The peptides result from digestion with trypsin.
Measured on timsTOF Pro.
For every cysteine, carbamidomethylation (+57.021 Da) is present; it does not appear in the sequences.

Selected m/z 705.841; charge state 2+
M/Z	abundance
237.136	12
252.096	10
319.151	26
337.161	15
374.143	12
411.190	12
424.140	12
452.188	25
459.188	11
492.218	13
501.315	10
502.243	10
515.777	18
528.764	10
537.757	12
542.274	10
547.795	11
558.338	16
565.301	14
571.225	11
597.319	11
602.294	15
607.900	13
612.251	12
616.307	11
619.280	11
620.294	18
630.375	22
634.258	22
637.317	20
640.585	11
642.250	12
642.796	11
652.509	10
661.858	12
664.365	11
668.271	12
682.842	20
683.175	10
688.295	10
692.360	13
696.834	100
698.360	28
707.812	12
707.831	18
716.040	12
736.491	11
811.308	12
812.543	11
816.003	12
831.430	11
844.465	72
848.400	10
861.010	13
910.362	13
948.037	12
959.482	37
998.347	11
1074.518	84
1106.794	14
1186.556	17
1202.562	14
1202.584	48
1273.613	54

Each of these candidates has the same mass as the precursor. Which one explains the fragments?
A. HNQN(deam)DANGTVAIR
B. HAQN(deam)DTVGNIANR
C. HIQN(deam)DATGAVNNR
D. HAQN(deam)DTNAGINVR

Answer: D
A count of matched b and y ions gives 2 for A, 10 for B, 2 for C and 13 for D.

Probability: 99%
Ions assigned: 319.151 b3-H2O | 337.161 b3 | 452.188 b4 | 501.315 y4 | 528.764 y10-H2O²⁺ | 537.757 y10²⁺ | 558.338 y5 | 637.317 y12²⁺ | 668.271 b6 | 696.834 parent-H2O²⁺ | 844.465 y8 | 910.362 b9 | 959.482 y9 | 1074.518 y10 | 1202.584 y11 | 1273.613 y12